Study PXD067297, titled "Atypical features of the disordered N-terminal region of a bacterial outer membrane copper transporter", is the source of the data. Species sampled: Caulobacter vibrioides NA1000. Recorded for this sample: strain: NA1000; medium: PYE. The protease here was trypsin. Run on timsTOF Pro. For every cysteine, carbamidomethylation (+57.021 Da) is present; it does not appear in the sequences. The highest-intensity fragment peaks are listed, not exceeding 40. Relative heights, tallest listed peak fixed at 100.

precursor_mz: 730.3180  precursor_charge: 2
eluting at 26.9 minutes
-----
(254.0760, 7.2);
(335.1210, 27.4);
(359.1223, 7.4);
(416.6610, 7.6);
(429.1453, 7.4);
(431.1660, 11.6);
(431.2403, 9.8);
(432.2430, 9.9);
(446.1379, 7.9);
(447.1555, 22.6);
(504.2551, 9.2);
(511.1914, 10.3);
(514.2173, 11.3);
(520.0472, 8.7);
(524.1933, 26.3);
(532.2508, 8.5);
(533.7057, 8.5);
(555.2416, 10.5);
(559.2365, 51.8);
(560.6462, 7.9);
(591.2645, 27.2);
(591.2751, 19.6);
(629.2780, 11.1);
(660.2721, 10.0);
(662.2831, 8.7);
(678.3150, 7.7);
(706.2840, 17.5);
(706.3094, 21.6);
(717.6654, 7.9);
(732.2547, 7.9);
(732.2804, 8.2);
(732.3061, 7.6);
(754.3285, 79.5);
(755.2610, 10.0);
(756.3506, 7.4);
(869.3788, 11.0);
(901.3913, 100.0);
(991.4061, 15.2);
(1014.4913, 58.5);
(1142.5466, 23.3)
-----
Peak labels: [(431.2403, "y3 +QQR"), (591.2645, "y4 +C"), (754.3285, "y5 +Y"), (901.3913, "y6 +F"), (1014.4913, "y7 +L"), (1142.5466, "y8 +Q"), (629.2780, "y9++ +D"), (559.2365, "b5"), (706.3094, "b6 +F"), (869.3788, "b7 +Y"), (678.3150, "a6"), (359.1223, "internal-DDQ")]
Interpretation: SDDQLFYCQQR
P(correct): 99%
PTMs: only the fixed ones
Formula: C61H90N18O22S
Calculated mass: 1458.6198 Da
Precursor mass error: +1.1 ppm
Bonds covered: 7 of 10
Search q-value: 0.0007
Protein's organism: Caulobacter vibrioides
Measured neutral mass: 1458.621 Da
Cleavage: one end was not made by the enzyme
Order not fixed by the main ion series: S1-D2, Q9-R11